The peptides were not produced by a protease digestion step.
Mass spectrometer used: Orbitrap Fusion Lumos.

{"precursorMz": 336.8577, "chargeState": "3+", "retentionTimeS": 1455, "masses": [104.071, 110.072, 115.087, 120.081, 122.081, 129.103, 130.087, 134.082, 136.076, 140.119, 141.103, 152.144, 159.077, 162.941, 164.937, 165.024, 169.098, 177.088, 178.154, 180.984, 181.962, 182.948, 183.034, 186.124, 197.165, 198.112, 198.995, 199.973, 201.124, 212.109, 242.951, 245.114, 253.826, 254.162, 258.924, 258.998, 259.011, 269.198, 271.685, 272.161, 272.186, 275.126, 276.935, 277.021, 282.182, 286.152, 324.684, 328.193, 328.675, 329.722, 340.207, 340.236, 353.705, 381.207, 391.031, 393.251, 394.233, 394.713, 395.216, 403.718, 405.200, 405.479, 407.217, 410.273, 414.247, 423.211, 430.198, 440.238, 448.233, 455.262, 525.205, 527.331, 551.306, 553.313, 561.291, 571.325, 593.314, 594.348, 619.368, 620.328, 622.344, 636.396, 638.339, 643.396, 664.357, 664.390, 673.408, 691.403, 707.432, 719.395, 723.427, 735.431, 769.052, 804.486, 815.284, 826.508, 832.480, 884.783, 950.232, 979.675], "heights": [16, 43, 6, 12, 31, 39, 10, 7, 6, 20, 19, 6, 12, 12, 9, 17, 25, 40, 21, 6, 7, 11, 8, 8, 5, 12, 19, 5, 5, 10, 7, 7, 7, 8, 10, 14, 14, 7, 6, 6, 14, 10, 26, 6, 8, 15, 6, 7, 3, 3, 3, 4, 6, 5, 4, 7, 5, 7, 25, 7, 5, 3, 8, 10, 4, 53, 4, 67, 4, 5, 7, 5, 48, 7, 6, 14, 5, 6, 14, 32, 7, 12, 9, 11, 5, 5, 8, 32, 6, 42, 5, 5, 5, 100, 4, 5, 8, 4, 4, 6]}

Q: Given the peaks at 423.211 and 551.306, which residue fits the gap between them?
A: Measured gap 128.095 versus residue mass 128.095: a match to lysine (K).

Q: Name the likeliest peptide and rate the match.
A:
#1 REHKPALSA | 99%

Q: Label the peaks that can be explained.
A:
ion	m/z
y2	177.088
b2	286.152
b3	423.211
b3^2+	212.109
b4	551.306
b5^2+	324.684
b6	719.395
b7	832.480
y2-H2O	159.077
y3-H2O	272.161
b3-H2O	405.200
a3	395.216
a6	691.403
a7	804.486
int PAL	282.182
imm(H)	110.072

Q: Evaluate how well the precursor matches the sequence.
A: m/z calculated: 336.8577. Resulting error: 0.0 ppm.

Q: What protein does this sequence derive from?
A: Basic leucine zipper transcriptional factor ATF-like 2 (BATF2, Q8N1L9), residues 238 to 246.

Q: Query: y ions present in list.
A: y2.

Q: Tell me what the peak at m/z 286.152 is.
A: That peak, m/z 286.152, is b2: the first 2 residues (RE), charge 1+.